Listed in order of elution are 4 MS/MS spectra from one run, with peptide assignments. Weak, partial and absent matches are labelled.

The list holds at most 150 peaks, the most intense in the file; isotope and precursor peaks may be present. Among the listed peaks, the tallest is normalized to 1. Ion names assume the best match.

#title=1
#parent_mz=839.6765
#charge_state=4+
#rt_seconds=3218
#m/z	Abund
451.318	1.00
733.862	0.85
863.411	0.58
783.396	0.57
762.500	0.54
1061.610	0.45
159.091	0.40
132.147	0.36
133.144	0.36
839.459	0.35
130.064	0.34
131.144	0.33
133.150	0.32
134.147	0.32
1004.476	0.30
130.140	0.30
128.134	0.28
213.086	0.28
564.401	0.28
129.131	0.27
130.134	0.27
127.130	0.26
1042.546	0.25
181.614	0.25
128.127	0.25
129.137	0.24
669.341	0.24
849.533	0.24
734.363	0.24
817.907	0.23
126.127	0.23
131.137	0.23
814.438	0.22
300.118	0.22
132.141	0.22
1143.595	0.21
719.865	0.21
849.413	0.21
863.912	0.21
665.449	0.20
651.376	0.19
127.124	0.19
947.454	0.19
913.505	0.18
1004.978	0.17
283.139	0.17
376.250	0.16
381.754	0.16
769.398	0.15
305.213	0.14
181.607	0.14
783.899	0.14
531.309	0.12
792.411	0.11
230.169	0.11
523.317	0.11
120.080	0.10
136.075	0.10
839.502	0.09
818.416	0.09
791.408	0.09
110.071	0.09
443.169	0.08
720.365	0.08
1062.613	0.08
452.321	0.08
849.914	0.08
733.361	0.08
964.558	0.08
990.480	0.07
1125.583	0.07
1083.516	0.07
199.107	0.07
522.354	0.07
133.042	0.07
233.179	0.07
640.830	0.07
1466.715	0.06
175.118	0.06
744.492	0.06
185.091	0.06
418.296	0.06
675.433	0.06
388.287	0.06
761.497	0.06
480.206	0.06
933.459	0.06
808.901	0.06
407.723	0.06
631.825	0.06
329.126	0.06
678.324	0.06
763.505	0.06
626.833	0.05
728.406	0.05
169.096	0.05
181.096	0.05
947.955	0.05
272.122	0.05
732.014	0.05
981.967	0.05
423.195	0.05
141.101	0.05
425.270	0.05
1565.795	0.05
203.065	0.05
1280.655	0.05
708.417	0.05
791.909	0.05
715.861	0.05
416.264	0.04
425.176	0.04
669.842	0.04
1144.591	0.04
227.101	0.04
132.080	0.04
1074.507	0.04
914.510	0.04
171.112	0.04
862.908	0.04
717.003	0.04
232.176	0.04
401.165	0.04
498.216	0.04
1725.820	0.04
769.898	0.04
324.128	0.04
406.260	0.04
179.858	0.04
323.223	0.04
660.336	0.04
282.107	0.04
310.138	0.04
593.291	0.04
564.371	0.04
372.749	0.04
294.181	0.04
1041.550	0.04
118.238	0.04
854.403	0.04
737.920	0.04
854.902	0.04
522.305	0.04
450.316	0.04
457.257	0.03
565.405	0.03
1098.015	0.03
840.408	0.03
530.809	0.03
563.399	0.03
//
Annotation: y1+ +K(tmtpro) at 451.32; y2+ +I at 564.40; y3+ +T at 665.45; y4+ +P at 762.50; y4++ at 381.75; y5+ +S at 849.53; y5++ at 425.27; y6+ +D at 964.56; y7+ +P at 1061.61; y7++ at 531.31; b1+ +(tmtpro)-A at 376.25; b2+ +F at 523.32; b3+ +Q at 651.38; b4+ +Y at 814.44; b5+ +V at 913.51; b6+ +E at 1042.55; b7+ +T at 1143.60; b8+ +H at 1280.66; b8++ at 640.83; b9++ +G at 669.34; b10+ +E at 1466.72; b10++ at 733.86; b11+ +V at 1565.80; b11++ at 783.40; b12+ +C(cam) at 1725.82; b12++ at 863.41; b14++ +PA at 947.45; b15++ +N at 1004.48; y4-H2O+ at 744.49; y4-H2O++ at 372.75; y5-H2O++ at 416.26; y7-H2O++ at 522.31; b7-H2O+ at 1125.58; b8-H2O++ at 631.83; b9-H2O++ at 660.34; b12-H2O++ at 854.40; internal-PA-CO at 141.10; internal-PA at 169.10; internal-TP-CO at 171.11; internal-TP-H2O at 181.10; internal-SP at 185.09; internal-TP at 199.11; internal-DS at 203.07; internal-PD at 213.09; internal-PDS-H2O at 282.11; internal-PAN at 283.14; internal-PDS at 300.12; internal-HGE at 324.13; internal-C(cam)PA at 329.13; internal-TPDS at 401.17; internal-HGEV at 423.20; internal-ETHG at 425.18; internal-C(cam)PAN at 443.17; internal-PDSPT at 498.22; imm(H) at 110.07; imm(F) at 120.08; imm(C(cam)) at 133.04; imm(Y) at 136.08; imm(W) at 159.09; whole tag at 305.21; tag reporter at 126.13; tag reporter at 127.12; tag reporter at 127.13; tag reporter at 128.13; tag reporter at 128.13; tag reporter at 129.13; tag reporter at 129.14; tag reporter at 130.13; tag reporter at 130.14; tag reporter at 131.14; tag reporter at 131.14; tag reporter at 132.14; tag reporter at 132.15; tag reporter at 133.14; tag reporter at 133.15; tag reporter at 134.15; y1+ 13C at 452.32; y2+ 13C at 565.41; b9++ 13C at 669.84; b10++ 13C at 734.36; y4+ 13C at 763.51; b11++ 13C at 783.90; b12-H2O++ 13C at 854.90; b12++ 13C at 863.91; b5+ 13C at 914.51; b14++ 13C at 947.96; b15++ 13C at 1004.98; y7+ 13C at 1062.61; b7+ 13C at 1144.59
Likeliest peptide: (tmtpro)-AFQYVETHGEVC(cam)PANWTPDSPTIK(tmtpro) (0.99)
Modifications: a TMTpro tag on the N-terminus, carbamidomethylation on C12 and a TMTpro tag on K24; Calculated mass: 3354.6840 Da; Precursor mass error: -2.1 ppm; Matched intensity: 77%; Residues the ladder does not order: P13-A14, W16-T17

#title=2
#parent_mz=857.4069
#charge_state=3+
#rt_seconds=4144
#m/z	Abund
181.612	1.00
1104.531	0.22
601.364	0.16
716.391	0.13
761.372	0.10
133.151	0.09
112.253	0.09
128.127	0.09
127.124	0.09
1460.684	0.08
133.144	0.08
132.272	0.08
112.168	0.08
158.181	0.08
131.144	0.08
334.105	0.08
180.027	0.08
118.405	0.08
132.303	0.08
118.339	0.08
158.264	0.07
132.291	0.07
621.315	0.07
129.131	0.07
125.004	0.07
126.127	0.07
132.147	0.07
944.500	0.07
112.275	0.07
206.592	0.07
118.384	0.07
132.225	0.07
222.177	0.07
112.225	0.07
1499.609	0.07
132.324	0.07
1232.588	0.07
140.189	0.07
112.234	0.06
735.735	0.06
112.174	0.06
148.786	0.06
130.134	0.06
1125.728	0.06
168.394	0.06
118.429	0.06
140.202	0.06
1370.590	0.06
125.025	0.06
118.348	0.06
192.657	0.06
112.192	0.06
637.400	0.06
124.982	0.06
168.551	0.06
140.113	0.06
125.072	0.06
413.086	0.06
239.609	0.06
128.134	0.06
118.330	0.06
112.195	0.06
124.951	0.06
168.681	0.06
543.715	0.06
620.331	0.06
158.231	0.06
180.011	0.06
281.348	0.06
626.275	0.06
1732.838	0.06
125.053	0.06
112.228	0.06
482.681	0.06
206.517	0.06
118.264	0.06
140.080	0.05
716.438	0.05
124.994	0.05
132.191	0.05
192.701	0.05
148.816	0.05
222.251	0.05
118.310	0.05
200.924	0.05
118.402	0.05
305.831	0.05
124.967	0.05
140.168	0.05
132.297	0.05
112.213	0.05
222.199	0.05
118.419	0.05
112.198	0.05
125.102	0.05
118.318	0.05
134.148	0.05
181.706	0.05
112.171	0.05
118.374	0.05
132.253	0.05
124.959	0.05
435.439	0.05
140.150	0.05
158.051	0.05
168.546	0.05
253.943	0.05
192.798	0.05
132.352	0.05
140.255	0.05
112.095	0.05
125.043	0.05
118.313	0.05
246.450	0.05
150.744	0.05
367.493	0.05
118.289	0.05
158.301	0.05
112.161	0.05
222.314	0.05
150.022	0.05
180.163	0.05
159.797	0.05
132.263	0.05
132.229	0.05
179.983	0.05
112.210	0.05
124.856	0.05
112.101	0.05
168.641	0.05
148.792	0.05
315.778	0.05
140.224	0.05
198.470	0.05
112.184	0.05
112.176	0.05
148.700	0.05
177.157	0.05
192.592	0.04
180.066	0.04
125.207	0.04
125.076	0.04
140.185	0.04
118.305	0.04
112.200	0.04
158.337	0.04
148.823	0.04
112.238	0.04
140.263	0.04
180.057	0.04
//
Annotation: y5+ at 601.36; y6+ +D at 716.39; y8+ +EV at 944.50; y9+ +C(cam) at 1104.53; y10+ +Q at 1232.59; y12+ +DI at 1460.68; b3+ +(tmtpro)-SND at 621.32; tag reporter at 126.13; tag reporter at 127.12; tag reporter at 128.13; tag reporter at 128.13; tag reporter at 129.13; tag reporter at 130.13; tag reporter at 131.14; tag reporter at 132.15; tag reporter at 133.14; tag reporter at 133.15; tag reporter at 134.15
Likeliest peptide: (tmtpro)-SNDRN(deam)SMDIQC(cam)EVDALLER (0.70) or (tmtpro)-SN(deam)DRNSMDIQC(cam)EVDALLER (0.05)

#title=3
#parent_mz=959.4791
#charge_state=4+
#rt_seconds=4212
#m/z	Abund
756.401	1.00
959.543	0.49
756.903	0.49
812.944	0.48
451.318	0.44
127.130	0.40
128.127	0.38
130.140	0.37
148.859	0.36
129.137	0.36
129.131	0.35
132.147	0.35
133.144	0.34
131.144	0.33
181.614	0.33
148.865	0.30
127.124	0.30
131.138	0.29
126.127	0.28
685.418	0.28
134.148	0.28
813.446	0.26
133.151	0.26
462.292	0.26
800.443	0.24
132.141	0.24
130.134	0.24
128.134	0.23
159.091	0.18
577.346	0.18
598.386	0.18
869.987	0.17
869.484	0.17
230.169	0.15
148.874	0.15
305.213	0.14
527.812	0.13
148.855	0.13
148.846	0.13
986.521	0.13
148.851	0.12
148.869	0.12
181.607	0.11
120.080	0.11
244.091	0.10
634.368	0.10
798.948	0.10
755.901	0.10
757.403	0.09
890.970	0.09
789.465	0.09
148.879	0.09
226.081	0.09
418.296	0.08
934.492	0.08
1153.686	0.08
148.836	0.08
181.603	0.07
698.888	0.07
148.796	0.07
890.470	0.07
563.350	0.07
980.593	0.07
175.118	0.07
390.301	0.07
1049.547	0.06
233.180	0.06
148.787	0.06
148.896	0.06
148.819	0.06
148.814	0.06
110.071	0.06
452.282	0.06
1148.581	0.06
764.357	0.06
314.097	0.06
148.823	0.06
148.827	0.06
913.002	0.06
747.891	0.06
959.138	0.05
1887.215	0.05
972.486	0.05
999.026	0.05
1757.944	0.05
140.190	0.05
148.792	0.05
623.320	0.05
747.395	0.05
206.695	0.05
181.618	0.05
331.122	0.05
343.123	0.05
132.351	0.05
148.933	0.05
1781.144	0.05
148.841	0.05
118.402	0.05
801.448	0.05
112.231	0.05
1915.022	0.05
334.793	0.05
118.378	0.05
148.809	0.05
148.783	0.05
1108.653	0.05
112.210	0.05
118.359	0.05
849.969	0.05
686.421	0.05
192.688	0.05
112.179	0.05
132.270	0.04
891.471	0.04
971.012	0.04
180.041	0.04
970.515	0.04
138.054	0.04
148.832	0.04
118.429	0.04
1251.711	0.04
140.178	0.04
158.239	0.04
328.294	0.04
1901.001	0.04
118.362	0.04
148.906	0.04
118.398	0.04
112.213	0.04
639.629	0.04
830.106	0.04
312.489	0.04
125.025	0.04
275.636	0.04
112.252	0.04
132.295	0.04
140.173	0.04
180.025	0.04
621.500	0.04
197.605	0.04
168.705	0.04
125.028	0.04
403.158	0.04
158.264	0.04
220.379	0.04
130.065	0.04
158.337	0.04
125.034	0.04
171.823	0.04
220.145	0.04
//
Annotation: y1+ +K(tmtpro) at 451.32; y2+ +F at 598.39; y3+ +S at 685.42; y4+ +D at 800.44; y5+ +W at 986.52; b3++ +(tmtpro)-K(tmtpro)AD at 462.29; b4++ +M at 527.81; b5+ +V at 1153.69; b5++ at 577.35; b6++ +N at 634.37; b7++ +E at 698.89; b8++ +D at 756.40; b9++ +L at 812.94; b10++ +L at 869.48; b11++ +S at 913.00; b12++ +D at 970.52; b13++ +G at 999.03; b14++ +T at 1049.55; b8-H2O++ at 747.40; b8-NH3++ at 747.89; b16-H2O++ at 1148.58; internal-NE-H2O at 226.08; internal-NE at 244.09; internal-SEN at 331.12; imm(F) at 120.08; imm(W) at 159.09; whole tag at 305.21; tag reporter at 126.13; tag reporter at 127.12; tag reporter at 127.13; tag reporter at 128.13; tag reporter at 128.13; tag reporter at 129.13; tag reporter at 129.14; tag reporter at 130.13; tag reporter at 130.14; tag reporter at 131.14; tag reporter at 131.14; tag reporter at 132.14; tag reporter at 132.15; tag reporter at 133.14; tag reporter at 133.15; tag reporter at 134.15; y3+ 13C at 686.42; b8++ 13C at 756.90; b8++ 13C2 at 757.40; y4+ 13C at 801.45; b9++ 13C at 813.45; b10++ 13C at 869.99; b12++ 13C at 971.01
Likeliest peptide: (tmtpro)-K(tmtpro)ADMVNEDLLSDGTSENESGFWDSFK(tmtpro) with an M+1 precursor (0.98)
Modifications: a TMTpro tag on the N-terminus, a TMTpro tag on K1 and a TMTpro tag on K26; Calculated mass: 3832.8923 Da; Matched intensity: 61%; Residues the ladder does not order: K1-D3, S15-F21

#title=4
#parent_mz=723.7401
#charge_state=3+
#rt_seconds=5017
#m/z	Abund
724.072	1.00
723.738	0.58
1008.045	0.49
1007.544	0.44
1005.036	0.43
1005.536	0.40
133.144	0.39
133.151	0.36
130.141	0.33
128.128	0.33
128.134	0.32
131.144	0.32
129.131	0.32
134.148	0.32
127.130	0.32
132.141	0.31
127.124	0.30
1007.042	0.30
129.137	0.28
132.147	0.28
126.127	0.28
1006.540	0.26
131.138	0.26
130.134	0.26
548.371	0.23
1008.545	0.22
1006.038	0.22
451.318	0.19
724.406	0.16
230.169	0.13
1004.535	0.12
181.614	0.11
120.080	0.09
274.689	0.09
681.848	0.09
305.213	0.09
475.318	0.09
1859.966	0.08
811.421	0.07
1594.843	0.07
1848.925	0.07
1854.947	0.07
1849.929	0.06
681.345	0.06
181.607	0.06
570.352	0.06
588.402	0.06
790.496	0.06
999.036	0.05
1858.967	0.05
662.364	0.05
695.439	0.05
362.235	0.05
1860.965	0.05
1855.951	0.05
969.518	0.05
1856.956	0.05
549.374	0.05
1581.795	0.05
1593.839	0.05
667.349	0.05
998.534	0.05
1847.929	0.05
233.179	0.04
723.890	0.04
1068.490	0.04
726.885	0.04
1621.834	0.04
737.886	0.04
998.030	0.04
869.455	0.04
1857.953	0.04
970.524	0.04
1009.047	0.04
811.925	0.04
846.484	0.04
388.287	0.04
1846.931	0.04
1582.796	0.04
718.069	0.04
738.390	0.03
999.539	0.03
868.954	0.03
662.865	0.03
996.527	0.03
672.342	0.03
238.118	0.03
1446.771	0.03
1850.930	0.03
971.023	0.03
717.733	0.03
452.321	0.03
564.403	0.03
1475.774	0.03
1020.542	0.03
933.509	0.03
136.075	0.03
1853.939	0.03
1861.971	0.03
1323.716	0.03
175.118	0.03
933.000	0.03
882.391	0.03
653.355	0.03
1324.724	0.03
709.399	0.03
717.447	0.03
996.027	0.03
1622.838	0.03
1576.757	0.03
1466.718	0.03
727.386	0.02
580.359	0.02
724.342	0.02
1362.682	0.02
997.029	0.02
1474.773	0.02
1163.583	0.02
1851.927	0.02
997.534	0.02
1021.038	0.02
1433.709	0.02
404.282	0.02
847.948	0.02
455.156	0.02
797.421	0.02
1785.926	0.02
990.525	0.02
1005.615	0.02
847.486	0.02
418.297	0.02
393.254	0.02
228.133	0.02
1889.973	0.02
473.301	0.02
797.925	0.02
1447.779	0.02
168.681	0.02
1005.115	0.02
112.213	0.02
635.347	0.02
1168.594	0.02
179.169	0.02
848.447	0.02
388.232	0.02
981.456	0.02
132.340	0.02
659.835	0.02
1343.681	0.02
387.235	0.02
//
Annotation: nothing assigned
Likeliest peptide: no reliable match

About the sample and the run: Species: Homo sapiens. The sample: material: Merkel cell carcinoma cells. The proteins had been digested by trypsin. Instrument = Orbitrap Eclipse; fragmentation = HCD.